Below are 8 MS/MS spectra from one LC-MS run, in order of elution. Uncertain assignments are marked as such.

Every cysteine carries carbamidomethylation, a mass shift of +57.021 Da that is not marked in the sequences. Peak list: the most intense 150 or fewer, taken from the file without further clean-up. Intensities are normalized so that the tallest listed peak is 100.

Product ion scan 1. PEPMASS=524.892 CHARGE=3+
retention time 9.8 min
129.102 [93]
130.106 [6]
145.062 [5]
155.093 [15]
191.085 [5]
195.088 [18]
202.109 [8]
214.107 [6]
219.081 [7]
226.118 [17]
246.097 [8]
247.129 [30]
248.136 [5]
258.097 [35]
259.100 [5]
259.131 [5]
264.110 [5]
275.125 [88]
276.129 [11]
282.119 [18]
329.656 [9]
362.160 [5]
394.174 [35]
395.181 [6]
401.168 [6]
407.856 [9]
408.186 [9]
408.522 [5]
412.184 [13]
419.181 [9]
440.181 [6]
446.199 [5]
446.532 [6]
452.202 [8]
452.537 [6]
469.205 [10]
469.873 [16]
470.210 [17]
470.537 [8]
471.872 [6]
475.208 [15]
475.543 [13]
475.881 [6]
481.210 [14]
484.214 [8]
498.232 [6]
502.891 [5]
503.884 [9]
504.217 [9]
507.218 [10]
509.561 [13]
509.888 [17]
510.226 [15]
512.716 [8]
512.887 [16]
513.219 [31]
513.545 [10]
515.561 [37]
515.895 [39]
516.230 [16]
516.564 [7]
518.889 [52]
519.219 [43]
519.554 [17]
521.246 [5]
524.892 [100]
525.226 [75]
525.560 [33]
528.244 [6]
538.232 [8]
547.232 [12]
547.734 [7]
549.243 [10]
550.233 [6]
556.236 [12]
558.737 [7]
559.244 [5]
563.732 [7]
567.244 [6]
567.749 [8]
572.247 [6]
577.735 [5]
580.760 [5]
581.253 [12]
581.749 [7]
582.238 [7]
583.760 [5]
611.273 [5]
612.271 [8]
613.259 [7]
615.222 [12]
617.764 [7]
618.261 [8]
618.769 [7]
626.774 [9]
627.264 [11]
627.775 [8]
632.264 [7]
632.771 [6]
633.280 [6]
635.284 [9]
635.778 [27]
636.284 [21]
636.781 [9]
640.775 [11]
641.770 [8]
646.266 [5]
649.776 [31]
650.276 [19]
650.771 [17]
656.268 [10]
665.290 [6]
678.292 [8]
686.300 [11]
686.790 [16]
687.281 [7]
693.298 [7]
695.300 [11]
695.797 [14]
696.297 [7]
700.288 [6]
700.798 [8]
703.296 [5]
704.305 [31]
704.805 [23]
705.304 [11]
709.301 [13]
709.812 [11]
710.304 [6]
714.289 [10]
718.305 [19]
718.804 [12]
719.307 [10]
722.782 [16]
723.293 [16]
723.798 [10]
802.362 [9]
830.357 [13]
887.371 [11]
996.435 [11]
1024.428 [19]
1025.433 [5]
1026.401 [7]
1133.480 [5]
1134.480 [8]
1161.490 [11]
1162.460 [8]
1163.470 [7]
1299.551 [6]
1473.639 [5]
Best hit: unidentified
Neutral mass: 1571.654 Da

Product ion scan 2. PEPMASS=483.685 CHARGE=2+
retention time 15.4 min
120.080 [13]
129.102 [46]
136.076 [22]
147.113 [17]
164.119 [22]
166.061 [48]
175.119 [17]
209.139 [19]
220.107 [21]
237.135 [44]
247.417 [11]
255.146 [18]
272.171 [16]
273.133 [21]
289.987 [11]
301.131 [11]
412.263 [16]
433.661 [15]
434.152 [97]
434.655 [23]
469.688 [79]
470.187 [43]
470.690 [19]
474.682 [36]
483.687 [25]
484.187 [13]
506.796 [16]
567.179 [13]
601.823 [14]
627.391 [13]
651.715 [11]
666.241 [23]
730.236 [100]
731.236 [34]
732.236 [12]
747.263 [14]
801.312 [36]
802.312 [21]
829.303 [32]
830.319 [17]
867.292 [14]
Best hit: no confident match
Neutral mass: 965.355 Da

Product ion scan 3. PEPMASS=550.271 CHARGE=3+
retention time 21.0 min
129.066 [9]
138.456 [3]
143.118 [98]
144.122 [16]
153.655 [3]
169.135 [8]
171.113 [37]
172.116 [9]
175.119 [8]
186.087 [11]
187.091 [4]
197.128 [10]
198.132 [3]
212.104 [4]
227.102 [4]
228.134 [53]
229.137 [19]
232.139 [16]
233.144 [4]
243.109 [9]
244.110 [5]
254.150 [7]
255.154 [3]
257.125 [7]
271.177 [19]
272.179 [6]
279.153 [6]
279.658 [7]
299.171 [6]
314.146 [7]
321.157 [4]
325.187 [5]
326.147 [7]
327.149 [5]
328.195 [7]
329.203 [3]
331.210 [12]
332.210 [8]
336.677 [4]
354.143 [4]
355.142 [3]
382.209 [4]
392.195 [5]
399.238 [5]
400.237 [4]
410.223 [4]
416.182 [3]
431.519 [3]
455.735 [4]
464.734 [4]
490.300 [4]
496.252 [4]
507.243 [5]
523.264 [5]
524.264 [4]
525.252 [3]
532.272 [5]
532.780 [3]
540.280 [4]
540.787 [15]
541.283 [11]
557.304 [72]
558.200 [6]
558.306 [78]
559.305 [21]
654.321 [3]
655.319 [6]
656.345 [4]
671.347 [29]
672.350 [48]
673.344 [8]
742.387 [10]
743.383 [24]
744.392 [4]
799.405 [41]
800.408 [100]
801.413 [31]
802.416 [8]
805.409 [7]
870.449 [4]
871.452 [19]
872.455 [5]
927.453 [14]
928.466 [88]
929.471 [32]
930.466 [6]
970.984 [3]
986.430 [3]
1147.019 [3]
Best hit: no confident match
Neutral mass: 1647.791 Da
A peptide near this m/z would explain some peaks: GLGAGANPEVGR/2 at m/z 549.29, with b2 171.113, y1 175.119, b3 228.134, y2 232.139, b4 299.171, y3 331.210, y5 557.304, y6 671.347, y7 742.387, y8 799.405

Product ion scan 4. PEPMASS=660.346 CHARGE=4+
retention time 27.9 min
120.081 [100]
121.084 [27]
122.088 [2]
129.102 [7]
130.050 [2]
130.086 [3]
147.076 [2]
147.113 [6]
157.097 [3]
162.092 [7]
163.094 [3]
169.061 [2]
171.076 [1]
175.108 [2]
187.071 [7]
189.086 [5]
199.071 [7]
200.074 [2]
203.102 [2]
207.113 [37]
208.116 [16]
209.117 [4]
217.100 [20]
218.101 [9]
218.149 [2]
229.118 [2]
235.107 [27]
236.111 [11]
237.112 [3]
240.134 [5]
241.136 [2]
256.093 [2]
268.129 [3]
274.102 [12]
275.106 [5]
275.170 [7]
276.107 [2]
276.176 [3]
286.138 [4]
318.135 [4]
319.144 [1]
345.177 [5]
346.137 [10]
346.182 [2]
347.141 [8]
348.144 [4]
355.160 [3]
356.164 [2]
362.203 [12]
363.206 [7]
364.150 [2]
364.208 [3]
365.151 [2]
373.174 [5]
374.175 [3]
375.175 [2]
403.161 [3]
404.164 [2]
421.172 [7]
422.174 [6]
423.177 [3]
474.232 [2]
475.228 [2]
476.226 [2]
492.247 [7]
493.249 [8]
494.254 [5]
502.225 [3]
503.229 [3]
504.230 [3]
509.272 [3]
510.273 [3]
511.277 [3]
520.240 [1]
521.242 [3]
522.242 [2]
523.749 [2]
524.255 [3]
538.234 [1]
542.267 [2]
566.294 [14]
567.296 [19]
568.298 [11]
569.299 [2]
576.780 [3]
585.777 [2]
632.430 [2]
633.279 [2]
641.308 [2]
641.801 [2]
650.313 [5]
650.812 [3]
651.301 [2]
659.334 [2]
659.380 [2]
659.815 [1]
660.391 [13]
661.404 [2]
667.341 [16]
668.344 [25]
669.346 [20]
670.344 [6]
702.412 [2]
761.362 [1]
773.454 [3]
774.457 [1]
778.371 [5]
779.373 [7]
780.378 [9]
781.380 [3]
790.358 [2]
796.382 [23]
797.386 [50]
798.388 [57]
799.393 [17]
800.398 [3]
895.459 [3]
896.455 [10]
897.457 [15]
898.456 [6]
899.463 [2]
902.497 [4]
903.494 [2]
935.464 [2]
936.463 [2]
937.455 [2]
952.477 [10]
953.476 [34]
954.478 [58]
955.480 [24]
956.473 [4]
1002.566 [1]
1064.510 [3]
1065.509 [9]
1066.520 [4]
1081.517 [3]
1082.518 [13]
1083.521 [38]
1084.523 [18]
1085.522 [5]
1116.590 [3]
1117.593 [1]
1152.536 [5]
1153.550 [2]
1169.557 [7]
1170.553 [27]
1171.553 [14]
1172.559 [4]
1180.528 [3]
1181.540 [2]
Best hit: no reliable match
Neutral mass: 2637.355 Da

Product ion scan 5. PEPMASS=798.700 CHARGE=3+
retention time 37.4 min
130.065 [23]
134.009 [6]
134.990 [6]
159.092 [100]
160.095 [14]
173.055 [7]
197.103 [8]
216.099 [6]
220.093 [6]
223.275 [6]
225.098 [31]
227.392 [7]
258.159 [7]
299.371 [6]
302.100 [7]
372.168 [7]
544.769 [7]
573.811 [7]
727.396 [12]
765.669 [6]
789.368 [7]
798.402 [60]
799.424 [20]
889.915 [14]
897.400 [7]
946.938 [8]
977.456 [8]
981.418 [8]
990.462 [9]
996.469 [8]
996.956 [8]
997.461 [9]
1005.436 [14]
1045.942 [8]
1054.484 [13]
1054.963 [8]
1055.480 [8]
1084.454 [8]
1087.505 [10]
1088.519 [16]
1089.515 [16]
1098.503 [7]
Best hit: unknown
Neutral mass: 2393.078 Da

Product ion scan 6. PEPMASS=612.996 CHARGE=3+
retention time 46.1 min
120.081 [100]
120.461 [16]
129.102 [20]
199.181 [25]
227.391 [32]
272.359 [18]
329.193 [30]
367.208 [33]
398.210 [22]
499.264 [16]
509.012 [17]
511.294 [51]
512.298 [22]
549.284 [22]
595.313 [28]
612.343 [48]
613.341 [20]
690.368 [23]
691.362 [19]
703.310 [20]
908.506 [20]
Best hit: LDNRPLAQLLQMDGPR (fairly confident)
Bond coverage: 5 of 15
From protein: Sigma-E factor regulatory protein RseB (rseB, P0AFY0)
Neutral mass: 1835.966 Da
Explained peaks:
* 329.193 = y3 +GPR
* 703.310 = y6 +QMD
* 499.264 = b4
* 908.506 = b8
* 511.294 = b9++ +L

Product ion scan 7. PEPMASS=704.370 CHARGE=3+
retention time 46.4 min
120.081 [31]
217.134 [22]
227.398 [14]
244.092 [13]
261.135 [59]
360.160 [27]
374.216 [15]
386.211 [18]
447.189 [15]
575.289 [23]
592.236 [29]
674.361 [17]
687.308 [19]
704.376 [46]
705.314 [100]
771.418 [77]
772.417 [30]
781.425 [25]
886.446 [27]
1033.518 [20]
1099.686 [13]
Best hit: LTATHSAVLSPFDPVVWDR (fairly confident)
Bond coverage: 6 of 18
From protein: Interstrand DNA cross-link repair glycosylase (ycaQ, P75843)
Neutral mass: 2110.088 Da
Explained peaks:
* 575.289 = y4
* 674.361 = y5 +V
* 771.418 = y6 +P
* 386.211 = y6++
* 886.446 = y7 +D
* 1033.518 = y8 +F
* 781.425 = b8
* 704.376 = precursor+++
* 360.160 = internal PFD
* 447.189 = internal SPFD
* 120.081 = F immonium
* 772.417 = y6 13C

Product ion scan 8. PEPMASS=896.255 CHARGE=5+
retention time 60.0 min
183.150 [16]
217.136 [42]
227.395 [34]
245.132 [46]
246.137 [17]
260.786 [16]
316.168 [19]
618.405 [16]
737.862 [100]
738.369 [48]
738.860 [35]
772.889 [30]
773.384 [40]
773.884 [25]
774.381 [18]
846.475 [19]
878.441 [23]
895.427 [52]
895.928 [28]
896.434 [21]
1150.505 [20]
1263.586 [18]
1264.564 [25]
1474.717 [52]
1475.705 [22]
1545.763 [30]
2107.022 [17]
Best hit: not identified
Neutral mass: 4476.239 Da

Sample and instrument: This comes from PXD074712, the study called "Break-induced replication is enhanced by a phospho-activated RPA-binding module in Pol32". Species in the dataset: Escherichia coli and Saccharomyces cerevisiae. The digestion used trypsin. Instrument and fragmentation method: Orbitrap Exploris 480, HCD.